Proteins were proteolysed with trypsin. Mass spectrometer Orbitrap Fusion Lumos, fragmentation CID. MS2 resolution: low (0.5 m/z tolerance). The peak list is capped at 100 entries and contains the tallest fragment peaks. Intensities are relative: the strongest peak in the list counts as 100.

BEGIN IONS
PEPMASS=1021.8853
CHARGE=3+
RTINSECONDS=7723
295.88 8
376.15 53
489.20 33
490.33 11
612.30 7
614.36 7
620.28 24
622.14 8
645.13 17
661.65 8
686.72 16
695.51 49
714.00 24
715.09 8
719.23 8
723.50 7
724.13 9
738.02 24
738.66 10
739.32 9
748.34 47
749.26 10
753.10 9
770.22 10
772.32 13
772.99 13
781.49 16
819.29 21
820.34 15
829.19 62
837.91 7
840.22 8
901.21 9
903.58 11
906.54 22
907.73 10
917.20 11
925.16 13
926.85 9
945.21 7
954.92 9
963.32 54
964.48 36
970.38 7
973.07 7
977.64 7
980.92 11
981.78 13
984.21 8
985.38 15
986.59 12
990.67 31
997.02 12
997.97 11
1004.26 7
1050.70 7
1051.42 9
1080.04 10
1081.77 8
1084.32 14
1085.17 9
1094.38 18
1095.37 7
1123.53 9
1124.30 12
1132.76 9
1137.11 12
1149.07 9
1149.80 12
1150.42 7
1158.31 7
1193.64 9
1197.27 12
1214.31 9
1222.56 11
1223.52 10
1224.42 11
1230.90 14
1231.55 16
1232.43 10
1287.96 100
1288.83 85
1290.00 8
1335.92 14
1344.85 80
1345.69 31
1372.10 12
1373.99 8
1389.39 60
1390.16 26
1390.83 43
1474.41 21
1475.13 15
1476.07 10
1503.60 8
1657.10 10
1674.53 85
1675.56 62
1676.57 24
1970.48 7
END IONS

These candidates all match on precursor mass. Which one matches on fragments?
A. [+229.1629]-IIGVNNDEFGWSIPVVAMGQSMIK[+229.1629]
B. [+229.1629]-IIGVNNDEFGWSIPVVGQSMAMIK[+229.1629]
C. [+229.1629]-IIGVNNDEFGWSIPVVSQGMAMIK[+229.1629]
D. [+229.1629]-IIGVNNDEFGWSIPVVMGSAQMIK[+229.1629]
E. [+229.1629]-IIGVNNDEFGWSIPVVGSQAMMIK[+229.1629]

Option: D; peptide: [+229.1629]-IIGVNNDEFGWSIPVVMGSAQMIK[+229.1629].

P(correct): 0.99
Identified fragments: 376.15 [y1], 489.20 [y2], 490.33 [y2 M+1], 612.30 [b4], 620.28 [y3], 695.51 [y11²⁺], 748.34 [y4], 749.26 [y4 M+1], 772.32 [b12-H2O²⁺], 781.49 [b12²⁺], 819.29 [y5], 837.91 [b13²⁺], 840.22 [b6], 906.54 [y6], 907.73 [y6 M+1], 917.20 [y15²⁺], 926.85 [b15-H2O²⁺], 945.21 [y7-H2O], 963.32 [y7], 964.48 [y7 M+1], 985.38 [b16²⁺], 990.67 [y16²⁺], 1051.42 [b17²⁺], 1084.32 [b8], 1085.17 [b8 M+1], 1094.38 [y8], 1095.37 [y8 M+1], 1123.53 [b19²⁺], 1158.31 [b20²⁺], 1193.64 [y9], 1222.56 [b21²⁺], 1231.55 [b9], 1232.43 [b9 M+1], 1287.96 [b22²⁺], 1344.85 [b23²⁺], 1389.39 [y11], 1474.41 [b11], 1674.53 [b13], 1675.56 [b13 M+1]